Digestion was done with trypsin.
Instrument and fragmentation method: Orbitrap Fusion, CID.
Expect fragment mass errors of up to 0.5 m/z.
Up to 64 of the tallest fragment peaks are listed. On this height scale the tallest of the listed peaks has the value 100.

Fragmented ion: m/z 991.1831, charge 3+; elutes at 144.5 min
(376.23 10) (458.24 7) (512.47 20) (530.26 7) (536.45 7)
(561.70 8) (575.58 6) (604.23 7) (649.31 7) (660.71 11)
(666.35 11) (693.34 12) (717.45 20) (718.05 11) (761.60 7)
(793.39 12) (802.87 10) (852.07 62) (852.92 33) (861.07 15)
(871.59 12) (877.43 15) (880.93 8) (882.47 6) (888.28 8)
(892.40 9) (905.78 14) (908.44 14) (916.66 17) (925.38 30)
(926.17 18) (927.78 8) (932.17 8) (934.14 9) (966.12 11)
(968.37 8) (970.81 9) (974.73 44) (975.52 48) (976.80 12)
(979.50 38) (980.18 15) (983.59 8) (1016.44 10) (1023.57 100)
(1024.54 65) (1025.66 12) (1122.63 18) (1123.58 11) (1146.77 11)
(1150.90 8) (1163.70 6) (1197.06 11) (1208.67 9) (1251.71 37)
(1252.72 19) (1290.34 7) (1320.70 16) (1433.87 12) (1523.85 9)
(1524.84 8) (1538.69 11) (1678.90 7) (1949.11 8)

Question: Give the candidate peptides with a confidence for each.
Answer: (tmt)-YC(cam)LPNGDTGIISTVEVPNYLC(cam)K(tmt) - 0.99

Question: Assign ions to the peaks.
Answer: 376.23 y1, 536.45 y2, 649.31 y3, 1023.57 y6, 512.47 y6^2, 1122.63 y7, 561.70 y7^2, 1251.71 y8, 1538.69 y11, 1290.34 y21^2, 666.35 b3, 877.43 b5, 604.23 b9^2, 1320.70 b10, 717.45 b11^2, 861.07 b14^2, 925.38 b15^2, 1949.11 b16, 974.73 b16^2, 908.44 y5-H2O, 852.07 b14-H2O^2, 916.66 b15-H2O^2, 966.12 b16-H2O^2, 1433.87 b11 or y10-H2O, 1024.54 y6+i, 1123.58 y7+i, 1252.72 y8+i

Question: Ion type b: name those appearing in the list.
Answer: b3, b5, b9, b10, b11, b14, b15 and b16.